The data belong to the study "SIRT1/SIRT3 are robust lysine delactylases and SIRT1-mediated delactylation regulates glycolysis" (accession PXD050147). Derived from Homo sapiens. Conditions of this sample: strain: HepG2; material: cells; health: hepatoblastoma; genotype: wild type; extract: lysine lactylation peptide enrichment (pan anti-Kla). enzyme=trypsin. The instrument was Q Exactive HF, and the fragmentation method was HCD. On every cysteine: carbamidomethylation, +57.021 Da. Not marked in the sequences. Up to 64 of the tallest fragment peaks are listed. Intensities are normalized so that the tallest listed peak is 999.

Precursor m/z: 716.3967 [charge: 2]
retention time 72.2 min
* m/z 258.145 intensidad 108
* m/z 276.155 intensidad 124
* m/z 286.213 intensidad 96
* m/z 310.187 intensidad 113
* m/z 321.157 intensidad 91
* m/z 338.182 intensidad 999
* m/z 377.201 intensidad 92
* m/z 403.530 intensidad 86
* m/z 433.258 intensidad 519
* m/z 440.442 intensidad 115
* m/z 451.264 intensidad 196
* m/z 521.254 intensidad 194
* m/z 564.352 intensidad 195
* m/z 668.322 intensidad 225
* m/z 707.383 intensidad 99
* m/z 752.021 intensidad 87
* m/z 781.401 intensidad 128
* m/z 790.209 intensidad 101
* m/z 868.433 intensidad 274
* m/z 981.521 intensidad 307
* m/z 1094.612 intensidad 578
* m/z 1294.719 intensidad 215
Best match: HK(+72.02)IISIFSGTEK
How sure: 0.90
Mods: lactylation on K2 | Molecular formula: C65H106N16O20 | Calculated monoisotopic mass: 1430.7769 Da | Precursor mass error: +1.3 ppm | Explained intensity: 90% | Organism: Homo sapiens | Observed mass: 1430.779 Da | Order not shown by the fragments: S8-G9, E11-K12
Peak assignments:
258.145 y2-18
276.155 y2
310.187 a2
321.157 b2-17
338.182 b2
377.201 y3
433.258 b3-18
451.264 b3
521.254 y5
564.352 b4
668.322 y6
707.383 precursor-18^2
781.401 y7
868.433 y8
981.521 y9
1094.612 y10
1294.719 y11